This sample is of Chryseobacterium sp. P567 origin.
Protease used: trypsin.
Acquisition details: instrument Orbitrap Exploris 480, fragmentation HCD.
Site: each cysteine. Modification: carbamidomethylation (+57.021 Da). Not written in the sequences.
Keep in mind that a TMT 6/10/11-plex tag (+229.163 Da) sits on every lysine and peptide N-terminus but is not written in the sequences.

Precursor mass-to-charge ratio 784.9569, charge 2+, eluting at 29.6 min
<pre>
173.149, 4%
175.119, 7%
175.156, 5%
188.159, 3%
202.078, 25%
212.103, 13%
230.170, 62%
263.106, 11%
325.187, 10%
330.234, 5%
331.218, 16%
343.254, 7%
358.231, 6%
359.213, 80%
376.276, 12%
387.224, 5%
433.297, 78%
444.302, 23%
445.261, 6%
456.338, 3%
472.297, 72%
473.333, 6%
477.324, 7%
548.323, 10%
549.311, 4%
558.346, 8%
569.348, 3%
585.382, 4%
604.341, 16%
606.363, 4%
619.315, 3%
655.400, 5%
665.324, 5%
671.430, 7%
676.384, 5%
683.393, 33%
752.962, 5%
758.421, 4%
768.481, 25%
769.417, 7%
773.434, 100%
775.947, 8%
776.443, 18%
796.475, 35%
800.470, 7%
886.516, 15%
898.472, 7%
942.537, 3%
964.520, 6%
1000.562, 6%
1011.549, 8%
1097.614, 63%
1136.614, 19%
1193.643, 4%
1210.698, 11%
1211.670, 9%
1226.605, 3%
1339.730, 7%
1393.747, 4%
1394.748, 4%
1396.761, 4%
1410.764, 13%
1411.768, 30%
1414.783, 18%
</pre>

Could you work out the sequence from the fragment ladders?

The neutral mass is 1567.899 Da for the 2+ precursor at m/z 784.9569.

y series (read from the C-terminus; start 19.018, water plus a proton):
y1 376.276: +357.258 = K(+229.16)
y2 433.297: +57.021 = G
y3 548.323: +115.026 = D
y4 676.384: +128.061 = Q
y5 773.434: +97.050 = P
y6 886.516: +113.082 = L/I
y7 1000.562: +114.046 = N
y8 1097.614: +97.052 = P
y9 1210.698: +113.084 = L/I
From the end of the y ladder to the whole peptide (MH+): 358.21 = E with the terminal +229.16

b-ion ladder, read starting at the N-terminus, from a single proton (1.007):
b1 359.213: +358.206 = E with the terminal +229.16
b2 472.297: +113.084 = L/I
b3 569.348: +97.051 = P
b4 683.393: +114.045 = N
b5 796.475: +113.082 = L/I
b(n) 1136.614: +340.139 = residues not identified by this step
b(n) 1193.643: +57.029 = G
From the last b ion to the whole peptide (MH+ - H2O): 357.25 = K(+229.16)

The spectrum is assigned to ELPNLPQDGK, calculated mass 1567.898 Da. The steps do not tell L from I, so the letters chosen there are not shown by the ladders.

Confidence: firm
What each peak is: 376.276 (y1), 433.297 (y2), 548.323 (y3), 676.384 (y4), 773.434 (y5), 387.224 (y5²⁺), 886.516 (y6), 1000.562 (y7), 1097.614 (y8), 549.311 (y8²⁺), 1210.698 (y9), 359.213 (b1), 472.297 (b2), 569.348 (b3), 683.393 (b4), 796.475 (b5), 1136.614 (b8), 1193.643 (b9), 331.218 (a1), 444.302 (a2), 655.400 (a4), 768.481 (a5), 775.947 (prec-H2O²⁺), 776.443 (prec-NH3²⁺), 212.103 (internal PN), 325.187 (internal LPN), 665.324 (internal PNLPQD), 230.170 (whole tag)